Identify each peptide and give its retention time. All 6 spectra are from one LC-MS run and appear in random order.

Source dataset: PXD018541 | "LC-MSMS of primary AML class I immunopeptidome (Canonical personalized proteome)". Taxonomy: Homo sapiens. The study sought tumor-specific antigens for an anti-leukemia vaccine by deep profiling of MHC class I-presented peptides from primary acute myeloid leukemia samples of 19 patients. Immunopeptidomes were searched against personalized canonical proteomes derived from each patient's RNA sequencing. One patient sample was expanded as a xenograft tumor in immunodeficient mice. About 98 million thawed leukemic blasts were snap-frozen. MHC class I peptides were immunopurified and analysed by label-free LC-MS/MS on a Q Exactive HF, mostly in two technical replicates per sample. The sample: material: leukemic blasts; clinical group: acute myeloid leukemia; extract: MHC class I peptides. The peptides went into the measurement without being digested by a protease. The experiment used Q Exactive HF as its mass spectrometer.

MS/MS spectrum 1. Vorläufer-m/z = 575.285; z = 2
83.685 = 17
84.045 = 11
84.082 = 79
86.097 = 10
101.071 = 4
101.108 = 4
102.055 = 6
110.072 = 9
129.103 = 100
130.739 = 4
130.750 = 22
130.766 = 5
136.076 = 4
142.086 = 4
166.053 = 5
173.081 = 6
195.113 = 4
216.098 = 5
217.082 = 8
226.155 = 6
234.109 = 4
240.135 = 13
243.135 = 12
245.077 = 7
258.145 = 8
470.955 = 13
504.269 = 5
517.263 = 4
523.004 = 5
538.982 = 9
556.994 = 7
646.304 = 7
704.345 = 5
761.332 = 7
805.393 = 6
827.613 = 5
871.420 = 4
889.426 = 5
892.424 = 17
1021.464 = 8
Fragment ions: y4 = 504.269, y6 +AE = 704.345, y7 +T = 805.393, y8 +S = 892.424, y9 +E = 1021.464, b2 +KE = 258.145, b5 +STA = 517.263, b6 +E = 646.304, b8 +KD = 889.426, y2-H2O = 243.135, b2-H2O = 240.135, b8-H2O = 871.420, a1 = 101.108, imm. E-H2O = 84.045, imm. K-NH3 = 84.082, imm. L/I = 86.097, imm. E = 102.055
Assignment: KESTAEKDEL
Assignment confidence: 0.99
Eluted at 20.6 min

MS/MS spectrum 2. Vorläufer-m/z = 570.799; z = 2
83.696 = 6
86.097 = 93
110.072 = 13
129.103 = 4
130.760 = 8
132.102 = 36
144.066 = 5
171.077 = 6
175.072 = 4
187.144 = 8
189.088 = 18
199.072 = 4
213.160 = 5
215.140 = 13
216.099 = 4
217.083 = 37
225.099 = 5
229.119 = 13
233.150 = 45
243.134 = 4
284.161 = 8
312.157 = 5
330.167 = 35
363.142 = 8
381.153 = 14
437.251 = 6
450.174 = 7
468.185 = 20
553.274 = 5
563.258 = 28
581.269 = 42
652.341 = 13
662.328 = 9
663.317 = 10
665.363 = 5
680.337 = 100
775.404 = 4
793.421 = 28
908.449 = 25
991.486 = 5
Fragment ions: y1 +L = 132.102, y2 +T = 233.150, b3 +NEH = 381.153, b4 +S = 468.185, b5 +L = 581.269, b6 +V = 680.337, b7 +I = 793.421, b8 +D = 908.449, y2-H2O = 215.140, y3-H2O = 330.167, b3-H2O = 363.142, b4-H2O = 450.174, b5-H2O = 563.258, b6-H2O = 662.328, b6-NH3 = 663.317, b7-H2O = 775.404, b9-H2O = 991.486, a2 = 216.099, a5 = 553.274, a6 = 652.341, int. DT-CO = 189.088, int. DT-H2O = 199.072, int. LV = 213.160, int. DT = 217.083, int. HS = 225.099, int. ID = 229.119, int. HSLV = 437.251, imm. L/I = 86.097, imm. H = 110.072
Assignment: NEHSLVIDTL
Assignment confidence: 0.99
Eluted at 75.5 min

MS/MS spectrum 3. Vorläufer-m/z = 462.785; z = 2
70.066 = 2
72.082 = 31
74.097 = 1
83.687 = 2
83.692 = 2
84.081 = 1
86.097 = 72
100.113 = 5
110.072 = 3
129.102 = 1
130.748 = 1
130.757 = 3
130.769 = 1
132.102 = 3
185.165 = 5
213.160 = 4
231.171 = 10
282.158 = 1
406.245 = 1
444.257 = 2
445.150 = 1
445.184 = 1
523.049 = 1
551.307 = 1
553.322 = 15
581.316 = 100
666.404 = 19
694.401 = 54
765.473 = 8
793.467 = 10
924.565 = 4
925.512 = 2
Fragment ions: y1 +L = 132.102, y2 +V = 231.171, b4 = 444.257, b5 +H = 581.316, b6 +L = 694.401, b7 +V = 793.467, y2-H2O = 213.160, b5-H2O++ = 282.158, a5 = 553.322, a6 = 666.404, a7 = 765.473, p = 924.565, imm. V = 72.082, imm. L/I = 86.097, imm. H = 110.072
Assignment: SRISHLVL
Assignment confidence: 0.95
Eluted at 59.7 min

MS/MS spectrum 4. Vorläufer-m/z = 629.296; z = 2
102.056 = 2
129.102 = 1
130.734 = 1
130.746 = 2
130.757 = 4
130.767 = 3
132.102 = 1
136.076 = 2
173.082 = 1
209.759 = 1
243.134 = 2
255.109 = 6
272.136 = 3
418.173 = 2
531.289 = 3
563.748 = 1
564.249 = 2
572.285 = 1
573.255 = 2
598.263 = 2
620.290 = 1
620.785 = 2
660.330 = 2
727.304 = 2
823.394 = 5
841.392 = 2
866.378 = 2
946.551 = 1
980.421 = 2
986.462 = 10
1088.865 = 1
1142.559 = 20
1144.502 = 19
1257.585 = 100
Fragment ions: y1 +L = 132.102, y4 +RNE = 531.289, y5 +E = 660.330, y6 +Y = 823.394, y7 +Y = 986.462, y8 +R = 1142.559, b2 +DR = 272.136, b4 +YY = 598.263, b5 +E = 727.304, b8++ +RNE = 563.748, y2-H2O = 243.134, b2-NH3 = 255.109, b3-NH3 = 418.173, b6-NH3 = 866.378, b7-NH3 = 980.421, p-H2O++ = 620.290, p-NH3++ = 620.785, p = 1257.585, imm. E = 102.056, imm. Y = 136.076
Assignment: DRYYERNEL
Assignment confidence: 0.99
Eluted at 38.2 min

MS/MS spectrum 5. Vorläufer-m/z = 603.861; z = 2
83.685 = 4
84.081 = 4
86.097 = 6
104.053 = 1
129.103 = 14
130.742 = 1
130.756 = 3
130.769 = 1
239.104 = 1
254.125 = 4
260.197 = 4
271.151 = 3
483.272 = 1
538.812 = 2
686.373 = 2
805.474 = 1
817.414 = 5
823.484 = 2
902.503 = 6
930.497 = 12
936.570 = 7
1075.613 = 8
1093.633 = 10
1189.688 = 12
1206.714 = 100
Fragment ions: y2 +KL = 260.197, y6 = 823.484, y7 +I = 936.570, b2 +NR = 271.151, b8 = 1075.613, b2-NH3 = 254.125, b5-NH3 = 686.373, b6-NH3 = 817.414, b7-NH3 = 930.497, p = 1206.714, imm. K-NH3 = 84.081, imm. L/I = 86.097, imm. M = 104.053
Assignment: NRIYRMIKL
Assignment confidence: 0.99
Eluted at 62.9 min

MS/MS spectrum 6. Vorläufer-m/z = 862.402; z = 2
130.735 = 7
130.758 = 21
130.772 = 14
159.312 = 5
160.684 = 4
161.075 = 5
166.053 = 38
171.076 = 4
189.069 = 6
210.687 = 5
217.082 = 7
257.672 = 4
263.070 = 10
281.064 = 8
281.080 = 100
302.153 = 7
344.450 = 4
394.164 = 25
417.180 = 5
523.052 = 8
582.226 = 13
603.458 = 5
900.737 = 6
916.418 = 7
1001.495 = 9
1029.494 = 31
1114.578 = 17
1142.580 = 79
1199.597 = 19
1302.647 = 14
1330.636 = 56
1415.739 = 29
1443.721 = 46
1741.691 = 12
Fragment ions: y1 +M[+15.9949] = 166.053, y2 +D = 281.080, y3 +I = 394.164, y5 +GM = 582.226, b8 = 916.418, b9 +I = 1029.494, b10 +I = 1142.580, b11 +G = 1199.597, b12 +M = 1330.636, b13 +I = 1443.721, y2-CH4SO = 217.082, y2-H2O = 263.070, a9 = 1001.495, a10 = 1114.578, a12 = 1302.647, a13 = 1415.739, int. GM-CO = 161.075, int. GM = 189.069, int. IGM = 302.153, int. GMID = 417.180
Assignment: [+42.0106]-SNTQAERSIIGMIDM[+15.9949]
Assignment confidence: 0.99
Eluted at 95.8 min